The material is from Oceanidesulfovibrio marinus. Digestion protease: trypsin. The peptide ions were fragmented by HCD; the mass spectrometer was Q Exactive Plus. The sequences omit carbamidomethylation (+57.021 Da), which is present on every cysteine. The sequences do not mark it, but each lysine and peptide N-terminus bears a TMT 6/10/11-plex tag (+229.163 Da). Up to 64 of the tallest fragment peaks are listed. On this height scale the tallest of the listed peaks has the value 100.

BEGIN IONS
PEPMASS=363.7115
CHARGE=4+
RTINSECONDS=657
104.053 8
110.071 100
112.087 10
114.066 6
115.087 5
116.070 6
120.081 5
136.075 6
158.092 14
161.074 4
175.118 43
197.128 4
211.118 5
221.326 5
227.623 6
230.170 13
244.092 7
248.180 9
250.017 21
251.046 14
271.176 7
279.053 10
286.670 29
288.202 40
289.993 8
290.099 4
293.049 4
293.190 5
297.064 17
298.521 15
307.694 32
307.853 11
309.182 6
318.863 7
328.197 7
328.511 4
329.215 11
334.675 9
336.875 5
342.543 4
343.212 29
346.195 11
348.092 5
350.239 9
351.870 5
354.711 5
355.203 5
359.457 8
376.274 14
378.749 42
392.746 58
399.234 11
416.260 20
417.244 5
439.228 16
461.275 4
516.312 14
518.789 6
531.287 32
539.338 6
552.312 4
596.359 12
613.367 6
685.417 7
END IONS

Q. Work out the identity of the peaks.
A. {"y1": 175.118, "y2": 288.202, "y3": 416.260, "y4": 531.287, "y5^2": 334.675, "b3^2": 286.670, "b4": 685.417, "b4^2": 343.212, "b5^2": 392.746, "b6^2": 461.275, "b6^3": 307.853, "b7^2": 518.789, "b7^3": 346.195, "y1-NH3": 158.092, "y2-NH3": 271.176, "y3-NH3": 399.234, "precursor-NH3^4": 359.457, "int. DQ": 244.092, "Imm-H": 110.071, "Imm-R-NH3": 112.087, "whole tag": 230.170}

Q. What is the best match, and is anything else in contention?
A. RGELVHDQIR (99%)